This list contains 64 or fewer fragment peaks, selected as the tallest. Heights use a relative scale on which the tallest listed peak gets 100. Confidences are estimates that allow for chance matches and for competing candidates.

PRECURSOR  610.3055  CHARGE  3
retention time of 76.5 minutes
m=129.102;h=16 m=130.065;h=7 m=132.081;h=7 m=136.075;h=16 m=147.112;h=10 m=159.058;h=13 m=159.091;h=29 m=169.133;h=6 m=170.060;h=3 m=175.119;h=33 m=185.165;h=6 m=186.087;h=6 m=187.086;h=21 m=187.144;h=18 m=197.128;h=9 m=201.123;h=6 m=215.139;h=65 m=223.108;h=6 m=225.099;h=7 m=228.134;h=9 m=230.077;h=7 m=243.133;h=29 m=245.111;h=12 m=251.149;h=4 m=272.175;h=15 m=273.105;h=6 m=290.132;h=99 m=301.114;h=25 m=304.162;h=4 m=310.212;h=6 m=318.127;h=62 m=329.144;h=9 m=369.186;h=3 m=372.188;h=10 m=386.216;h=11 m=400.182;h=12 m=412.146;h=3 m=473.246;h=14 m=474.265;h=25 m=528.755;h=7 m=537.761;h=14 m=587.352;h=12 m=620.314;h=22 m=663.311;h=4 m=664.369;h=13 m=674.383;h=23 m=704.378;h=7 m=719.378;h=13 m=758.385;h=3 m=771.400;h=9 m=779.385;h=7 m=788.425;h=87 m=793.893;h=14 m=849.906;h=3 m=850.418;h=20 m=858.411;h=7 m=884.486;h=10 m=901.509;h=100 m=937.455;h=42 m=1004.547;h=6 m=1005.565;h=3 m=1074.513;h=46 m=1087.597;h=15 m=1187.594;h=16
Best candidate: LEANDVIHSMVFSPNR (0.99)
PTMs: none | Monoisotopic mass: 1827.8938 Da | Share of listed intensity explained: 35% | From protein: Guanine nucleotide-binding protein subunit beta-like protein (PANT1444_LOCUS20531, A0A7S0I4M9) | Taxon: Phaeocystis antarctica | Measured neutral mass: 1827.895 Da | Cleavage: one end was not made by the enzyme
Peak identities:
175.119  y1
215.139  a2
243.133  b2
301.114  int. AND
329.144  int. NDV
369.186  y3-NH3
386.216  y3
400.182  int. ANDV
473.246  y4
528.755  y9-H2O^2+
537.761  y9^2+
620.314  y5
719.378  y6
793.893  y14^2+
849.906  y15-NH3^2+
850.418  y7
858.411  y15^2+
937.455  y8
1074.513  y9
1187.594  y10

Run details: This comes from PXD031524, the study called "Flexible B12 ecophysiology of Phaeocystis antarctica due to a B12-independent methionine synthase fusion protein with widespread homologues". Biological source: Phaeocystis antarctica. Enzyme used for proteolysis: trypsin. The instrument used was Q Exactive.